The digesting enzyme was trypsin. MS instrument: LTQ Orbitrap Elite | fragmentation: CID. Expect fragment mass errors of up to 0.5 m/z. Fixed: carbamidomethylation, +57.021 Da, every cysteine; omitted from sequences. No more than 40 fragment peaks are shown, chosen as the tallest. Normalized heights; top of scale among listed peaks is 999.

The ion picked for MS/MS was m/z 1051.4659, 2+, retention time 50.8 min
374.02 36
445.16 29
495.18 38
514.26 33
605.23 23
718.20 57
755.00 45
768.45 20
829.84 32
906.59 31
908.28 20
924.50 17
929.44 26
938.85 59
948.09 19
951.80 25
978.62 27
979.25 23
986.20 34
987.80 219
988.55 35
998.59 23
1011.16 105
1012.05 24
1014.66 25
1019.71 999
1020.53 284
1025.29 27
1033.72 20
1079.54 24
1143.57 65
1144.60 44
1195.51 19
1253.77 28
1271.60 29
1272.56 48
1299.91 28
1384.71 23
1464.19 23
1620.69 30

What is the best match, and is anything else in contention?
1. [Gln->pyro-Glu]-QDM[Oxidation]ACLLKEYQEVM[Oxidation]NSK: 0.99

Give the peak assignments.
495.18 -> y4, 1143.57 -> y9, 1271.60 -> y10, 1384.71 -> y11, 374.02 -> b3, 445.16 -> b4, 605.23 -> b5, 718.20 -> b6, 929.44 -> y15-H2O++, 1144.60 -> y9 M+1